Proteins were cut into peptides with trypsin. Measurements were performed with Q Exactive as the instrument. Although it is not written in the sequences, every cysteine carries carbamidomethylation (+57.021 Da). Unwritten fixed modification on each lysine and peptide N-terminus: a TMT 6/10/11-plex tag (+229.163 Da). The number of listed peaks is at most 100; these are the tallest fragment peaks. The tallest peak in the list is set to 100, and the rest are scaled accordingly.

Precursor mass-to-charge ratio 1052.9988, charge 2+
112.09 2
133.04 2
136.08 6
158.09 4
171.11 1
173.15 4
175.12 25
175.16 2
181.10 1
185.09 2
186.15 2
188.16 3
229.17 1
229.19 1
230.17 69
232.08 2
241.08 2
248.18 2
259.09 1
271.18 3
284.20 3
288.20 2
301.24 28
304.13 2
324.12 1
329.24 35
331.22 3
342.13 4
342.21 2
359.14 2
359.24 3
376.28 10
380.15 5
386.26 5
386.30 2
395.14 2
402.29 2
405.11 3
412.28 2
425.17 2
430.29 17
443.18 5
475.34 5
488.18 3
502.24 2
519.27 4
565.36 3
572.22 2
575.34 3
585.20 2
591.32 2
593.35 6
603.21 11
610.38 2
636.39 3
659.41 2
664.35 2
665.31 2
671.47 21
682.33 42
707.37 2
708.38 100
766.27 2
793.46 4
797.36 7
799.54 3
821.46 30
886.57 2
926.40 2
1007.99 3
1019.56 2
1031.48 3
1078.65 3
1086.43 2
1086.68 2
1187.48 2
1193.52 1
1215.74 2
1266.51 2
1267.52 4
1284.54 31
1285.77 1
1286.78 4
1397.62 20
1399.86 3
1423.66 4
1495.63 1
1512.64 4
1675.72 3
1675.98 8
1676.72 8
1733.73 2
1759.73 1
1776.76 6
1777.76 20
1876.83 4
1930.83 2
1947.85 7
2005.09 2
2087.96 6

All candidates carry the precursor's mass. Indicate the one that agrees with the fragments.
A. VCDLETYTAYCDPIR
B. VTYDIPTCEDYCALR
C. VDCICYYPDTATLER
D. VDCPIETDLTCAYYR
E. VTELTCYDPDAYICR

Candidate B. A count of matched b and y ions gives 4 for A, 21 for B, 3 for C, 3 for D and 8 for E.

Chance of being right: 99%
Fragment ions: 112.09 (immonium R-NH3) | 133.04 (immonium C(cam)) | 136.08 (immonium Y) | 158.09 (y1-NH3) | 175.12 (y1) | 230.17 (tag ion) | 232.08 (CA internal) | 271.18 (y2-NH3) | 288.20 (y2) | 301.24 (a1) | 329.24 (b1) | 342.21 (y3-NH3) | 359.14 (PTC internal) | 359.24 (y3) | 380.15 (TYD internal) | 395.14 (YCA internal) | 402.29 (a2) | 405.11 (CED internal) | 412.28 (b2-H2O) | 430.29 (b2) | 488.18 (PTCE internal) | 502.24 (y4-NH3) | 519.27 (y4) | 565.36 (a3) | 575.34 (b3-H2O) | 593.35 (b3) | 603.21 (PTCED internal) | 665.31 (y5-NH3) | 682.33 (y5) | 708.38 (b4) | 766.27 (PTCEDY internal) | 793.46 (a5) | 797.36 (y6) | 821.46 (b5) | 926.40 (y7) | 1019.56 (b7) | 1086.43 (y8) | 1187.48 (y9) | 1266.51 (y10-H2O) | 1267.52 (y10-NH3) | 1284.54 (y10) | 1397.62 (y11) | 1423.66 (b10) | 1495.63 (y12-NH3) | 1512.64 (y12) | 1675.72 (y13) | 1759.73 (y14-NH3) | 1776.76 (y14)